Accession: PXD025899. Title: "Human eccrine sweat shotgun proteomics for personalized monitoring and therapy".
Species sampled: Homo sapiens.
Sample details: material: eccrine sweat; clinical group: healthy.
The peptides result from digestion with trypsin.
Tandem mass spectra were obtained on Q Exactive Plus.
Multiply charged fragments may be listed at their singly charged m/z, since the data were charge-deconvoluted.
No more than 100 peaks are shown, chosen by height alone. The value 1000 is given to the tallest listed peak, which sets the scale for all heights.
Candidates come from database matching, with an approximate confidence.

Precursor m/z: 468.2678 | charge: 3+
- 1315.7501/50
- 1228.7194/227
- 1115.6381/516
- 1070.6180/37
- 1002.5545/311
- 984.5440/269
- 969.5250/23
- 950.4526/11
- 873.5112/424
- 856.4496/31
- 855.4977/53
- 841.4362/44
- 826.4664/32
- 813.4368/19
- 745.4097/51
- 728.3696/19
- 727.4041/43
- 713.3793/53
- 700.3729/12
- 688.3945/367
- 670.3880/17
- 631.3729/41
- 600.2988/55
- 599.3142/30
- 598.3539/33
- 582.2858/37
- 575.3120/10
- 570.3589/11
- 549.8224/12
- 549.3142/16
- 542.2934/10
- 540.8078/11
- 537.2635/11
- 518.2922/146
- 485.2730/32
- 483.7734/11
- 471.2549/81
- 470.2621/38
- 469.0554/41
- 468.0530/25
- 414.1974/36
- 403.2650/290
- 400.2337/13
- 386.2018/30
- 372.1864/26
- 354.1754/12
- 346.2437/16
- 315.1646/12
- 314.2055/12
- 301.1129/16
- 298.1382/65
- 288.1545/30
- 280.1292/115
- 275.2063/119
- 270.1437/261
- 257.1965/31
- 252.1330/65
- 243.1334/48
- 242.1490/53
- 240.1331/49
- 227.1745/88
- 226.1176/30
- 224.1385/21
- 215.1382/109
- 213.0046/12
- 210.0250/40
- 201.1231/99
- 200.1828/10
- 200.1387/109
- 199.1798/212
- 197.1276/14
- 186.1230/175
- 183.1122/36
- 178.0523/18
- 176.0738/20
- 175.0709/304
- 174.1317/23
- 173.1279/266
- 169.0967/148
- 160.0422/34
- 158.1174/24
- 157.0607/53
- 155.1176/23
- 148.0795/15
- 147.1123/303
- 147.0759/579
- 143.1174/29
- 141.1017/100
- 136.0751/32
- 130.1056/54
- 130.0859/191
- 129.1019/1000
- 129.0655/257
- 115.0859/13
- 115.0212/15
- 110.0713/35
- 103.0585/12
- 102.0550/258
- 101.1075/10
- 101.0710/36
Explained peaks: no assignments
Shortlist: no reliable match
Neutral mass: 1401.782 Da